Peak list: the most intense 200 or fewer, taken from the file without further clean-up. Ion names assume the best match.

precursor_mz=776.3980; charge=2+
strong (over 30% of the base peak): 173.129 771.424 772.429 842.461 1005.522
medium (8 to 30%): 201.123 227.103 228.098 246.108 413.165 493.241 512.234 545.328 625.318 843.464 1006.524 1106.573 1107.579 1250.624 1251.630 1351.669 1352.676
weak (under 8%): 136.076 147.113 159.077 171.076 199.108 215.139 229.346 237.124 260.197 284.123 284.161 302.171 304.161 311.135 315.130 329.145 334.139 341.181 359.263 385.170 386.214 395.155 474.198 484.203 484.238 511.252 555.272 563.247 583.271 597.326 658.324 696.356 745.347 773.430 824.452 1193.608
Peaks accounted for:
mz,ion
136.076,imm. Y
147.113,y1
159.077,int. TG
173.129,a2
199.108,int. PE-28
201.123,b2
215.139,int. IT
227.103,int. PE
228.098,int. TGS-18
246.108,int. TGS
260.197,y2
284.123,int. PEG
284.161,b3-18
302.171,b3
341.181,b4-18
359.263,y3
386.214,y7^2+
413.165,int. PEGE
512.234,int. PEGEV
545.328,y5
625.318,int. PEGEVL
771.424,y7
772.429,y7 13C
773.430,y7 13C2
824.452,y8-18
842.461,y8
843.464,y8 13C
1005.522,y9
1006.524,y9 13C
1106.573,y10
1107.579,y10 13C
1193.608,y11
1250.624,y12
1251.630,y12 13C
1351.669,y13
1352.676,y13 13C
Ranking:
  SITGSTYAPEGEVLK (0.99)
Molecular formula: C68H110N16O25 | Calculated mass: 1550.7828 Da | Error: -0.9 ppm | Explained intensity: 88% | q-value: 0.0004 | Source protein: Sarcoplasmic/endoplasmic reticulum calcium ATPase 1 (Atp2a1, Q8R429) | Protein's organism: Mus musculus | Cleavage: one end was not made by the enzyme

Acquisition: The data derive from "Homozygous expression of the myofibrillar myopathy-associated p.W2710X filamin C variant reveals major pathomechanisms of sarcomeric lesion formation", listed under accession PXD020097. The analysed material came from Mus musculus. The sample: material: soleus muscle fiber sarcoplasm, laser-microdissected; extract: tryptic digest. The proteins had been digested by trypsin. Measured on Q Exactive.